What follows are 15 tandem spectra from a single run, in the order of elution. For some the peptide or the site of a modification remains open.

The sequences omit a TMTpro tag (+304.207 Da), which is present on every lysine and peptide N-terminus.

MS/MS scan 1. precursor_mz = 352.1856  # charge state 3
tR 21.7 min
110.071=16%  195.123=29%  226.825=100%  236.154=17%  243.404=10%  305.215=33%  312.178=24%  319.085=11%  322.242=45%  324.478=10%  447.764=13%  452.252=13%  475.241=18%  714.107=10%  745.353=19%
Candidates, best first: unassigned

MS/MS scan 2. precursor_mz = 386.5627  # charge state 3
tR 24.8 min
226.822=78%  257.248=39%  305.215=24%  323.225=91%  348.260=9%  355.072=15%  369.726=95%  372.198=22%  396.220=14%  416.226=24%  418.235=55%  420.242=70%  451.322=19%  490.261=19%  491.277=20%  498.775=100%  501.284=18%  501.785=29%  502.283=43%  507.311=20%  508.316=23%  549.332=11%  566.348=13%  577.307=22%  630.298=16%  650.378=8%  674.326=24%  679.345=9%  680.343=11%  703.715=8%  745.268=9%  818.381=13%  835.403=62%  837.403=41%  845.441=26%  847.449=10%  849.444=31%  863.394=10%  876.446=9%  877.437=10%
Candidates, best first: unassigned

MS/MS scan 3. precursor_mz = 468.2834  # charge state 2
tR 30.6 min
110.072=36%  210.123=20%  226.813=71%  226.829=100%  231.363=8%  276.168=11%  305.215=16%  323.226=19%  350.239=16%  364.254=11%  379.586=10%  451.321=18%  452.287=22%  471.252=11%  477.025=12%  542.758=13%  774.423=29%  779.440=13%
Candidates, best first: no peptide assigned

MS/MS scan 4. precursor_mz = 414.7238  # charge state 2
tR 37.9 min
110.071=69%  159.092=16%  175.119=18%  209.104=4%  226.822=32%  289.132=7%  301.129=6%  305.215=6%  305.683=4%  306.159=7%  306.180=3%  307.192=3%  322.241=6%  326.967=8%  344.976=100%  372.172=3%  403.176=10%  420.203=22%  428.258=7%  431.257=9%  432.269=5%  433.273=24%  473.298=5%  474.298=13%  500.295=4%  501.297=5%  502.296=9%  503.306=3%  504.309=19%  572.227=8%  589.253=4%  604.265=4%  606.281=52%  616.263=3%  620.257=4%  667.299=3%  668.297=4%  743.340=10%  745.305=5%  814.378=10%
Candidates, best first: unassigned

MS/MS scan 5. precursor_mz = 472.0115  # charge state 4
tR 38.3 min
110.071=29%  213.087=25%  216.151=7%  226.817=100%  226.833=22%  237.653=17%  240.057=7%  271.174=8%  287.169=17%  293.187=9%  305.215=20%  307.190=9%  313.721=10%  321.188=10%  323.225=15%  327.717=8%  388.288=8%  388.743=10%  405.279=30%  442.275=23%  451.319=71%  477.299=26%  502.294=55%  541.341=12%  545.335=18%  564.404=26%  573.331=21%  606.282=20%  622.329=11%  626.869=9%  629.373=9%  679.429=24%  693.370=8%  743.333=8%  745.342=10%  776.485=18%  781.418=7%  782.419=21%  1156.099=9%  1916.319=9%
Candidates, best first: unidentified

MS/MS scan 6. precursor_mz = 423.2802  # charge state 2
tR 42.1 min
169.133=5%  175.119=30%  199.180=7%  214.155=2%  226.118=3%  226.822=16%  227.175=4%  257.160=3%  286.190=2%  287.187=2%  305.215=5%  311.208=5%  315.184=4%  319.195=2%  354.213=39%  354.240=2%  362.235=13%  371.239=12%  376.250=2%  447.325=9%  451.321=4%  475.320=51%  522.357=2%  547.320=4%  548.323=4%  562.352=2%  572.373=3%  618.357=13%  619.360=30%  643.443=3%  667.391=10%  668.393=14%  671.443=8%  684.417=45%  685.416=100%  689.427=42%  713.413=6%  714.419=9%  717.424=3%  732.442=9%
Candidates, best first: unidentified

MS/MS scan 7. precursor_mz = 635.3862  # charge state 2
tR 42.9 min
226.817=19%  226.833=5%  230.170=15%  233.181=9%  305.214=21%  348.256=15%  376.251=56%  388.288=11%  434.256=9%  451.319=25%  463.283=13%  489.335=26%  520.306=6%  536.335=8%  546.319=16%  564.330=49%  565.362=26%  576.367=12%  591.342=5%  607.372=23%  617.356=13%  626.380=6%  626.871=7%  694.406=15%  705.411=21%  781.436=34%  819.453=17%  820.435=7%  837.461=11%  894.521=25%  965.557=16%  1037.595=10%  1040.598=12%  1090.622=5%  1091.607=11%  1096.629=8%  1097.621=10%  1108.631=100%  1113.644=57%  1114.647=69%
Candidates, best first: unidentified

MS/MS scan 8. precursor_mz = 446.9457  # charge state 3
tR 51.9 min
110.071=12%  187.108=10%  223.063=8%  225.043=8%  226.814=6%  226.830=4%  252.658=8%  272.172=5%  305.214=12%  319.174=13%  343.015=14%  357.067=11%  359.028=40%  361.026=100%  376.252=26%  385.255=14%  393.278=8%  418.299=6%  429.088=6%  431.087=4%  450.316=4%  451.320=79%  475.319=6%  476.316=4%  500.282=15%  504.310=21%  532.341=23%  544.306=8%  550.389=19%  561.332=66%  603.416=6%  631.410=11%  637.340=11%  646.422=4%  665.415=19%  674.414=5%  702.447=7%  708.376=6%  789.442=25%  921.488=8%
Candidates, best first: {"AQGLDVK": "95%"}
Modifications: only the fixed ones
Fragment annotation: y1 (451.320), b3 (561.332), b1 (376.252), b5 (789.442), b2 (504.310), y3 (665.415), y2 (550.389), tag ion (305.214), b3-NH3 (544.306), b4 (674.414), a4 (646.422), a2 (476.316)
Apparently also in the isolation window: IGGVAHDLPR [z=3] - y2 (272.172), y3 (385.255), b2 (475.319), y4 (500.282), b3 (532.341), b4 (631.410), y5 (637.340), b5 (702.447), y6 (708.376), y9 (921.488)

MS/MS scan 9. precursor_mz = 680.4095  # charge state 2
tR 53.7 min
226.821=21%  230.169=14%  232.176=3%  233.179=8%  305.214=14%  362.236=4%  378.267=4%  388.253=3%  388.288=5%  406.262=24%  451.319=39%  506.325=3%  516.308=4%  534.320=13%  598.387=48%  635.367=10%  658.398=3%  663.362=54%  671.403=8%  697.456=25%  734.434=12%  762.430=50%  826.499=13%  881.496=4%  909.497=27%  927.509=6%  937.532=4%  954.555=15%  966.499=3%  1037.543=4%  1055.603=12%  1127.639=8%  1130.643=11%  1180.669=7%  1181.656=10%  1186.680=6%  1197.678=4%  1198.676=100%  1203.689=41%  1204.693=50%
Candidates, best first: no confident match

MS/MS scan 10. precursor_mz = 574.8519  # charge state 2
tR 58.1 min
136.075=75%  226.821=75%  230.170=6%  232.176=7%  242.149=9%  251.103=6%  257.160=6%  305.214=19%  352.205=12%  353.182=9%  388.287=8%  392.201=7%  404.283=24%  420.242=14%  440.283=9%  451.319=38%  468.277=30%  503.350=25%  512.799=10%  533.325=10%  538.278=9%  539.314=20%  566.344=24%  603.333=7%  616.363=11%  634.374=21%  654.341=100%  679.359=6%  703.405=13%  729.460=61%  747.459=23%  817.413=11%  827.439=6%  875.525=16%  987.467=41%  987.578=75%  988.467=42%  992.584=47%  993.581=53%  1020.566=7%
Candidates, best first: {"DLTLQVR": "75%", "something else": "25%"}
Fragment annotation: y6 (729.460), prec-NH3++ (566.344), b4 (747.459), b3 (634.374), tag ion (305.214), b5 (875.525), b1 (420.242), b3-H2O (616.363), b2 (533.325), y2-NH3 (257.160)

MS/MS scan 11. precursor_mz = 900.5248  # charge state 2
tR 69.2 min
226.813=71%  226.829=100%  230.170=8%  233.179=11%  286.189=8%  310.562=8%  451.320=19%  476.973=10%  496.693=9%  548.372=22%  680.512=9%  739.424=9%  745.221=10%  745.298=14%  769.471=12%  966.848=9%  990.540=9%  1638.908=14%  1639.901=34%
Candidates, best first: no confident match

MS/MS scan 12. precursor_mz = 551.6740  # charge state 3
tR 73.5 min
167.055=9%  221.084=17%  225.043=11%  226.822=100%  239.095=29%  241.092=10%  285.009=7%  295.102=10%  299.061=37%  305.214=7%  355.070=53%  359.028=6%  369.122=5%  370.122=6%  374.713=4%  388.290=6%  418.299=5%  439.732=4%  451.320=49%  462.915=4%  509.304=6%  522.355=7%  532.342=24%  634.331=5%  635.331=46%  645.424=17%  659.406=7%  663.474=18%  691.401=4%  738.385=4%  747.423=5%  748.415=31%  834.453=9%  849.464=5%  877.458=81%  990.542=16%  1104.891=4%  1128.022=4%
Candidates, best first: {"NSELEIIVK": "85%", "something else": "15%"}
Modifications: only the fixed ones
Fragment annotation: b5 (877.458), y1 (451.320), b3 (635.331), b4 (748.415), y3 (663.474), b6 (990.542), tag ion (305.214), a5 (849.464)

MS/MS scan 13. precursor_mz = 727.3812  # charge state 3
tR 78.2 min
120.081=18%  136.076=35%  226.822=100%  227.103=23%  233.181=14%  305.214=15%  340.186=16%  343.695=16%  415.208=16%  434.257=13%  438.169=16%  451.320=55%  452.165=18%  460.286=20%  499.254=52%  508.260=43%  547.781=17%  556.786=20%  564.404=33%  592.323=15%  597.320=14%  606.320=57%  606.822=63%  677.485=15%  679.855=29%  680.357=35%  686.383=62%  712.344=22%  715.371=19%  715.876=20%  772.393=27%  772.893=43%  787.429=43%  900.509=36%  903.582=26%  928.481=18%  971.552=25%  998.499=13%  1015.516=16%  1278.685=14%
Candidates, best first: no confident match
A peptide near this m/z would explain some peaks: NHDTGVSPVFAGGVEYAITPEIATR [z=4] - y4 (460.286), y6 (686.383), b4 (772.393), y7 (787.429), y8 (900.509), b6 (928.481), y9 (971.552), b7 (1015.516)

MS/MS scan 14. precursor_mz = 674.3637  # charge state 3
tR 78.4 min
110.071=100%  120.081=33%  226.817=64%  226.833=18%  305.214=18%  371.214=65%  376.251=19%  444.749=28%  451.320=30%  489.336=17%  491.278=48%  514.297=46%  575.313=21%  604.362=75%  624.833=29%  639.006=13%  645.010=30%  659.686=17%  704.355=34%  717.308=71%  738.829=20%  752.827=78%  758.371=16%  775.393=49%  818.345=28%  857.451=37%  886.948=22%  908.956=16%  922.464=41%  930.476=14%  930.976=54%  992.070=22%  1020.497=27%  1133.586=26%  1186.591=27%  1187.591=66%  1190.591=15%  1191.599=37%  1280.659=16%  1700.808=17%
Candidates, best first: {"ADLHFLYVEDIPER": "90%"}
Modifications: only the fixed ones
Fragment annotation: imm. H (110.071), b3 (604.362), b4++ (371.214), b2 (491.278), y4 (514.297), imm. F (120.081), b5++ (444.749), y8 (1020.497), y9 (1133.586), b1 (376.251), tag ion (305.214), y10 (1280.659), y6 (758.371)

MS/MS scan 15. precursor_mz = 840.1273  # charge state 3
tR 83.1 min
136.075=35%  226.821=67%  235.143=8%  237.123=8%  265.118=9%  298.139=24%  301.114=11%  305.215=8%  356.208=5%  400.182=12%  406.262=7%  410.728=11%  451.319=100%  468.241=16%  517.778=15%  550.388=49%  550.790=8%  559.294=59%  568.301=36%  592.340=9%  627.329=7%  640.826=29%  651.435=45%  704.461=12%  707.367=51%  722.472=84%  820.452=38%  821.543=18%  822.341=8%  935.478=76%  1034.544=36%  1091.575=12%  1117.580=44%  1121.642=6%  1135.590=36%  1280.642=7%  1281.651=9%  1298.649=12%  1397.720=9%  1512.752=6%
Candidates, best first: {"TWDIDVTYVDGQVATVK": "99%"}
Modifications: only the fixed ones
Fragment annotation: y1 (451.319), y4 (722.472), b5 (935.478), b3 (707.367), y2 (550.388), y3 (651.435), b7-H2O (1117.580), b4 (820.452), b6 (1034.544), b7 (1135.590), imm. Y (136.075), y5 (821.543), y4-H2O (704.461), internal VDGQ (400.182), b8 (1298.649), internal DGQ (301.114), b9 (1397.720), b2 (592.340), internal TY (265.118), b8-H2O 13C (1281.651), internal TY-CO (237.123), tag ion (305.215), b1 (406.262), b8-H2O (1280.642), b10 (1512.752), y8 (1121.642)

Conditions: Taxon: Bdellovibrio bacteriovorus HD100. Sample conditions: strain: HD100 and K-12 MG1655; material: cell pellet; genotype: wild type; medium: Ca/HEPES buffer. Protein cleavage by trypsin. The peptides were measured on Orbitrap Fusion Lumos.